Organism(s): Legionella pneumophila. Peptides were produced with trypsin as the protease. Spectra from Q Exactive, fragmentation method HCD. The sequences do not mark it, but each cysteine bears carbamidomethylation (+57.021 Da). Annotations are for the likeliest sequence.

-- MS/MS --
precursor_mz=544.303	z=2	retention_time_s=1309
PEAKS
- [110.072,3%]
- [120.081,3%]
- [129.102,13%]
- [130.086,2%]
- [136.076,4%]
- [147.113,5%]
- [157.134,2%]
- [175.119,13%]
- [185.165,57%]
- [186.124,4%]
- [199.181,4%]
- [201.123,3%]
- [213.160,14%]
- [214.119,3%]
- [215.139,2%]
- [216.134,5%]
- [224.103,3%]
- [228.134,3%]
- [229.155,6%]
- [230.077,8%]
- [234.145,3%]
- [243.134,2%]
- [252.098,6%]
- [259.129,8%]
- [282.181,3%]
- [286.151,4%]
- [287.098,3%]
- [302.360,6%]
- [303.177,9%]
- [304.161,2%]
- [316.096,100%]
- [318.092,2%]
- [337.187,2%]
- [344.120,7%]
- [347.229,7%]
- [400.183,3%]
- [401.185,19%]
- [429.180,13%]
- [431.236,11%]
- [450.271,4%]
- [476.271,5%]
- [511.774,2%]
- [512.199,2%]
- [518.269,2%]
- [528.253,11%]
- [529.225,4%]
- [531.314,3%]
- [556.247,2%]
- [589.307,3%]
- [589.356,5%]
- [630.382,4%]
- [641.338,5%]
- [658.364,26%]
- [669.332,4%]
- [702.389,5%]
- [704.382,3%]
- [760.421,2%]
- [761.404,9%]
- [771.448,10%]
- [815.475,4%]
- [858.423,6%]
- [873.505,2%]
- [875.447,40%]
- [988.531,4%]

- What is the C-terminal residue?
  Lysine [K].

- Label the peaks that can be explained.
  147.113 [y(1) +K]; 234.145 [y(2) +S]; 347.229 [y(3) +L]; 476.271 [y(4) +E]; 589.356 [y(5) +I]; 704.382 [y(6) +D]; 761.404 [y(7) +G]; 875.447 [y(8) +N]; 988.531 [y(9) +I]; 213.160 [b(2) +VI]; 129.102 [y(1)-H2O]; 130.086 [y(1)-NH3]; 216.134 [y(2)-H2O]; 858.423 [y(8)-NH3]; 185.165 [a(2)]; 287.098 [int. NGD]; 400.183 [int. INGD]

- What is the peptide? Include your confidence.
  VINGDIELSK, secure

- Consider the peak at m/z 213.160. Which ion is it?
  The peak at m/z 213.160 is b(2): the first 2 residues (VI), charge 1+.

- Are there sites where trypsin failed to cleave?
  None were missed.